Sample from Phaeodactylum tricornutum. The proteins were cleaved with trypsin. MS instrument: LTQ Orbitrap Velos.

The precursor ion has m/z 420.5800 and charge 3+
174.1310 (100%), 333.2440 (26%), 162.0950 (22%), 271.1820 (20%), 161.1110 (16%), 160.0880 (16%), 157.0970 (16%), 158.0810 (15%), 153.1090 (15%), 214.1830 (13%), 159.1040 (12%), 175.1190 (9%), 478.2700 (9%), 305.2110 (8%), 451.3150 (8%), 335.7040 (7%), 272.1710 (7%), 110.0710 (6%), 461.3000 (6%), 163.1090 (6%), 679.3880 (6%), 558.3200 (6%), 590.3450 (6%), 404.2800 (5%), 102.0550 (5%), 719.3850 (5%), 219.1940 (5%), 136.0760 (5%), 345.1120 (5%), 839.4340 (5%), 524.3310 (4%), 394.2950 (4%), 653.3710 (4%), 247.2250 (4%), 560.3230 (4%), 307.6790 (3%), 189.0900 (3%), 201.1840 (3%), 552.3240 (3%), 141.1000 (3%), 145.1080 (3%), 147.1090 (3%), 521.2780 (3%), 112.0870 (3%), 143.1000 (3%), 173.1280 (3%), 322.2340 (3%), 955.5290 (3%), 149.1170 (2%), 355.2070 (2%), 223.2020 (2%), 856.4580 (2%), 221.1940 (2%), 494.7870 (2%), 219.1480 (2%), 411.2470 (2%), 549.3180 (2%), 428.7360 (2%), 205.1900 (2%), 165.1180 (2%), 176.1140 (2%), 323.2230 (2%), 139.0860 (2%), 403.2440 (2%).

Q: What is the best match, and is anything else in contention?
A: (itraq8)-VGEELRPR - 90%

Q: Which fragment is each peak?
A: y4++ 271.1820, y1+ 175.1190, cleaved tag 305.2110, y5++ 335.7040, y2+ 272.1710, b2+ 461.3000, b3+ 590.3450, b1+ 404.2800, E immonium 102.0550, b4+ 719.3850, y7-NH3+ 839.4340, y4-NH3+ 524.3310, y5-NH3+ 653.3710, R-NH3 immonium 112.0870, y7+ 856.4580, b6++ 494.7870, y3-NH3+ 411.2470, y7++ 428.7360